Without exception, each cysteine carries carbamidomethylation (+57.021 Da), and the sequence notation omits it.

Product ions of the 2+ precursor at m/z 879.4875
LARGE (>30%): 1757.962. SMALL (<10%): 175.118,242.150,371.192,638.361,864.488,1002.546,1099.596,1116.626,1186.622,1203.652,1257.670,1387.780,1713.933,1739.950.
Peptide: LQELASPPAGRPTPAPR
Certainty: probable, 90%
Alternative assignments: nothing close
Modifications: none | Chemical formula: C77H128N24O23 | Calculated monoisotopic mass: 1756.9584 Da | Matched intensity: 93%
Peak annotations:
- y1, 175.118
- b2, 242.150
- b3, 371.192
- y6, 638.361
- y10-NH3, 1002.546
- y11-NH3, 1099.596
- y11, 1116.626
- y12-NH3, 1186.622
- y12, 1203.652
- y13-NH3, 1257.670
- y14, 1387.780
- p, 1757.962

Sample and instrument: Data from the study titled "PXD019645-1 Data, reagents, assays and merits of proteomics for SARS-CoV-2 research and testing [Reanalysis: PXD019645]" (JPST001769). Digestion of the proteins employed trypsin. Data acquired on Orbitrap Fusion Lumos.